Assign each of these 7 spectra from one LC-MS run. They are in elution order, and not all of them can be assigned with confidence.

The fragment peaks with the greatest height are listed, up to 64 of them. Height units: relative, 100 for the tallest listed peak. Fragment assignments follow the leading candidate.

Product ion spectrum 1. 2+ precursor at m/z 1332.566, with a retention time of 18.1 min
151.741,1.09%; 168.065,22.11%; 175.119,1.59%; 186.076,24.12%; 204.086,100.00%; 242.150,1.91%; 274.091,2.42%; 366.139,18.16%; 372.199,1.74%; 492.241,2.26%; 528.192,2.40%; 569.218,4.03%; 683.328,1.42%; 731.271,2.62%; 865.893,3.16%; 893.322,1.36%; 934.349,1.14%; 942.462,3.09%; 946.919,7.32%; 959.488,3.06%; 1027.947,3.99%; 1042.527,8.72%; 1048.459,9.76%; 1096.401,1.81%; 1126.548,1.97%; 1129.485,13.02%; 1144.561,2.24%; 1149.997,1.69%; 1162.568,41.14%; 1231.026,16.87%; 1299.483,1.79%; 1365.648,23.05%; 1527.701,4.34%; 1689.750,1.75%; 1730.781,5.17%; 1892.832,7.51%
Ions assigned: 204.086: oxonium HexNAc | 1162.568: Y1 | 186.076: oxonium HexNAc-H2O | 1365.648: Y2 | 168.065: oxonium HexNAc-2H2O | 366.139: oxonium HexHexNAc | 1527.701: Y3 | 959.488: Y0 | 528.192: oxonium Hex2HexNAc | 242.150: b2 | 1689.750: Y4 | 175.119: y1 | 683.328: Y2^2
Ranked matches:
* LQLSNDN[+1704.6347]R: 0.90
Modified residues: an N-glycan of composition HexNAc6Hex3 on N7
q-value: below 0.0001
Observed mass: 2663.117 Da

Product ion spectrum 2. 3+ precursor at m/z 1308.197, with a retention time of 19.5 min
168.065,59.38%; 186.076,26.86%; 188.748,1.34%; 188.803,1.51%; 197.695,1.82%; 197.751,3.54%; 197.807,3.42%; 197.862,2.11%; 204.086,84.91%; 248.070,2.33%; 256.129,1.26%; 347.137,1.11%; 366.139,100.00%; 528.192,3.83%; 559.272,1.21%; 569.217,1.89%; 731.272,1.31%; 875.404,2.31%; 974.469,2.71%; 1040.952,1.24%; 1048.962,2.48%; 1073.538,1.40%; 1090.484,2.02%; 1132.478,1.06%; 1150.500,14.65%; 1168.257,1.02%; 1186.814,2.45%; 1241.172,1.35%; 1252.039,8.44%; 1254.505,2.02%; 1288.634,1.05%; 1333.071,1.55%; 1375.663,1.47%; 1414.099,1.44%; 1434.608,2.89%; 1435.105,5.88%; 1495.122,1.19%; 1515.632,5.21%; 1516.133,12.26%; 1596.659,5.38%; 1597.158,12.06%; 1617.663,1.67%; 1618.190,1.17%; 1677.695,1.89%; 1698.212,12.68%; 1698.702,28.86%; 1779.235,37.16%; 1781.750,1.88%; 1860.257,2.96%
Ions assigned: 366.139: oxonium HexHexNAc | 204.086: oxonium HexNAc | 168.065: oxonium HexNAc-2H2O | 186.076: oxonium HexNAc-H2O | 1150.500: Y1^2 | 1252.039: Y2^2 | 528.192: oxonium Hex2HexNAc | 974.469: y8 | 1048.962: Y0^2 | 248.070: b2 | 875.404: y7 | 1333.071: Y3^2 | 1375.663: y12 | 1414.099: Y4^2 | 1073.538: y9 | 559.272: y5 | 1495.122: Y5^2 | 347.137: b3 | 1288.634: y11
Ranked matches:
* SC[+57.0215]VC[+57.0215]TN[+1825.6610]SSQVVC[+57.0215]RPEEGK: 0.90
Modified residues: carbamidomethylation on C2, carbamidomethylation on C4, an N-glycan of composition HexNAc5Hex5 on N6 and carbamidomethylation on C12
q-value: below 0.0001
Observed mass: 3921.569 Da

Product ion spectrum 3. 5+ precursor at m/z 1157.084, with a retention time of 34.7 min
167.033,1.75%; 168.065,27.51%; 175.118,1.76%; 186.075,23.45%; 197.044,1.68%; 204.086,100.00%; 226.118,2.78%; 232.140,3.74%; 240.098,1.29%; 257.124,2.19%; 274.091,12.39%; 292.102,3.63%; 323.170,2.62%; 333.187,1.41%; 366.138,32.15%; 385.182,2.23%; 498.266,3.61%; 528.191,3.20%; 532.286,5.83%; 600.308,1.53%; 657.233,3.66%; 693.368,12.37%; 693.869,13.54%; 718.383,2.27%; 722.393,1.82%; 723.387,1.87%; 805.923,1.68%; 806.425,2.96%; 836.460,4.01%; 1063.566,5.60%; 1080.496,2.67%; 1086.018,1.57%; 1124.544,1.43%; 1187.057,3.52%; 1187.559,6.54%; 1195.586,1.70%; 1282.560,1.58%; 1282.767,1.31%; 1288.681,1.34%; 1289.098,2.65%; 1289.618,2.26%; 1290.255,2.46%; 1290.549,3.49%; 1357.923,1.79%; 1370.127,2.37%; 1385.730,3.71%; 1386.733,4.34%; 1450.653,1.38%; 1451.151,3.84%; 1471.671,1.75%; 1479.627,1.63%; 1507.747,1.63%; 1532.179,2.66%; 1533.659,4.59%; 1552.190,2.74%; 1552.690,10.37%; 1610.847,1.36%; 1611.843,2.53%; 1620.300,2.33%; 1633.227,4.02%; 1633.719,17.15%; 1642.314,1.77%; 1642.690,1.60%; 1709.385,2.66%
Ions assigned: 204.086: oxonium HexNAc | 366.138: oxonium HexHexNAc | 168.065: oxonium HexNAc-2H2O | 186.075: oxonium HexNAc-H2O | 274.091: oxonium NeuAc-H2O | 1187.559: Y1^2 13C | 1451.151: Y4^2 13C | 232.140: y2 | 657.233: oxonium HexHexNAcNeuAc | 292.102: oxonium NeuAc | 1187.057: Y1^2 | 528.191: oxonium Hex2HexNAc | 718.383: y7 | 175.118: y1 | 1195.586: y11 | 1124.544: y10 | 333.187: y3 | 1450.653: Y4^2
Ranked matches:
* ITPNNNGTYAC[+57.0215]FVSNLATGR plus an N-glycan near 3609 Da; its composition is open, taking the precursor as the M+2 isotope peak: 0.90
Observed mass: 5780.384 Da

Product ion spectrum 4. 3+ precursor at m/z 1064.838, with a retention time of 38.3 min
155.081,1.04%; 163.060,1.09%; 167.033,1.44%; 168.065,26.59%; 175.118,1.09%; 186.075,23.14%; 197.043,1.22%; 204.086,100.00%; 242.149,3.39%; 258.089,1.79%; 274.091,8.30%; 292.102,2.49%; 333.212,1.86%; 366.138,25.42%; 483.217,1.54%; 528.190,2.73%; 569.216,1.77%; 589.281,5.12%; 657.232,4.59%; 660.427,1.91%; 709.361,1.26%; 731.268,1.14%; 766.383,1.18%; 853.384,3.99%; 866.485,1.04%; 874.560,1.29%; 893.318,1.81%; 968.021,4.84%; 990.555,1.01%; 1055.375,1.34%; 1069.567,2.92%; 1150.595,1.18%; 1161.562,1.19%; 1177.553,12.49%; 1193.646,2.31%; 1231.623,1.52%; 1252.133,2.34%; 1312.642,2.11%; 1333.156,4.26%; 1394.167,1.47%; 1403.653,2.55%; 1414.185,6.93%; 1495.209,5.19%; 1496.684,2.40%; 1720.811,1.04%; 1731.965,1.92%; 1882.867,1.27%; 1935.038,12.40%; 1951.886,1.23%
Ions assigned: 204.086: oxonium HexNAc | 168.065: oxonium HexNAc-2H2O | 366.138: oxonium HexHexNAc | 186.075: oxonium HexNAc-H2O | 1935.038: Y1 | 968.021: Y1^2 | 242.149: b2 | 1069.567: Y2^2 | 528.190: oxonium Hex2HexNAc | 1312.642: Y5^2 | 1731.965: Y0 | 660.427: y6 | 333.212: y3 | 1231.623: Y4^2 | 874.560: y8 | 709.361: b7-18 | 1150.595: Y3^2 | 866.485: Y0^2
Ranked matches:
* LQLSNGNMTLTLLSVK with an N-glycan of about 1461 Da, composition not settled: 0.90
Observed mass: 3191.492 Da

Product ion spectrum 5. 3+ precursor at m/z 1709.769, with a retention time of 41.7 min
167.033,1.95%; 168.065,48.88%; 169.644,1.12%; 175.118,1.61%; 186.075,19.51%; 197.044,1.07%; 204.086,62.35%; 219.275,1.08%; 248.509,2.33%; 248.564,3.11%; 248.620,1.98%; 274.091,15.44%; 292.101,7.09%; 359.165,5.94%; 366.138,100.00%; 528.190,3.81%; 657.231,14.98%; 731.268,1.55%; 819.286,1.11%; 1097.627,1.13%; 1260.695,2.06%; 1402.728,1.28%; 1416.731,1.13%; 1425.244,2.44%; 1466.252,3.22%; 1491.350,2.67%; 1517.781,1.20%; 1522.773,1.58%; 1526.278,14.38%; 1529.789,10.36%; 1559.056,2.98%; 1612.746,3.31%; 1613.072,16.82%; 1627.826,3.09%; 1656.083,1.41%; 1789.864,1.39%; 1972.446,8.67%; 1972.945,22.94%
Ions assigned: 366.138: oxonium HexHexNAc | 204.086: oxonium HexNAc | 168.065: oxonium HexNAc-2H2O | 186.075: oxonium HexNAc-H2O | 274.091: oxonium NeuAc-H2O | 657.231: oxonium HexHexNAcNeuAc | 1526.278: Y1^2 | 1529.789: b14 | 292.101: oxonium NeuAc | 359.165: b3 | 528.190: oxonium Hex2HexNAc | 1627.826: Y2^2 | 1260.695: b11 | 175.118: y1 | 1789.864: Y4^2 | 1097.627: b10
Ranked matches:
* RSDSVILNVLYGPDAPTISPLN[+2278.8092]TSYR: 0.90
Modified residues: an N-glycan of composition HexNAc5Hex6NeuAc1 on N22
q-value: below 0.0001
Observed mass: 5126.285 Da

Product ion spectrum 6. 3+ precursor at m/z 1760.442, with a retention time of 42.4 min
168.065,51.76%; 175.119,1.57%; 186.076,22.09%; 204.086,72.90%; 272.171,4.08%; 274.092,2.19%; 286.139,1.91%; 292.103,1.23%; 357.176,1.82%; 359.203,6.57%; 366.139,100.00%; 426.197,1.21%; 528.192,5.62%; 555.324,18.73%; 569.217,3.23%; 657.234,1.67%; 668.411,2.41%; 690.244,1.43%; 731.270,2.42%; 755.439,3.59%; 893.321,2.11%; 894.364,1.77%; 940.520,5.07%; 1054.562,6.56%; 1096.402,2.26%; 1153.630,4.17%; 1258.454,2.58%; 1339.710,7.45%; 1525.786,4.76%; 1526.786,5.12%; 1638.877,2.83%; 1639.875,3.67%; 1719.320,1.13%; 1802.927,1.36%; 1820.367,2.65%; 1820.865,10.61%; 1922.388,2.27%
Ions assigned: none made
Ranked matches: none found
Observed mass: 5278.304 Da

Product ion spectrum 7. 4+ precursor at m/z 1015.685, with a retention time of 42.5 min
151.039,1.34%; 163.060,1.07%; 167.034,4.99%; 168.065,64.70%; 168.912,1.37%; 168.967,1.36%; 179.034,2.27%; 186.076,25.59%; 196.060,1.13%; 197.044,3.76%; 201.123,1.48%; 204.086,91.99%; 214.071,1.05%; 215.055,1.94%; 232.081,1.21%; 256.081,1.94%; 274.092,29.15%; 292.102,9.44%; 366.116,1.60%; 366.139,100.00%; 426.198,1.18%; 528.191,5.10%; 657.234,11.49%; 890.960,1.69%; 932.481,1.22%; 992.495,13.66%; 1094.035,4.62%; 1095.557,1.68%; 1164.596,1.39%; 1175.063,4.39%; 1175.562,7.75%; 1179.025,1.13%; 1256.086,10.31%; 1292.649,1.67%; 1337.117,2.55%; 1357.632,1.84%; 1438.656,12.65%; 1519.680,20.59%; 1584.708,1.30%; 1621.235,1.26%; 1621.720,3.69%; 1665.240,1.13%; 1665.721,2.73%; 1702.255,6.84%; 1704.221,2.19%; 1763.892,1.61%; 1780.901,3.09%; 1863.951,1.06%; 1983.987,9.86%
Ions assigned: none made
Ranked matches: unassigned
Observed mass: 4058.711 Da

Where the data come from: Peptides were produced with trypsin as the protease. The spectra were recorded with HCD fragmentation.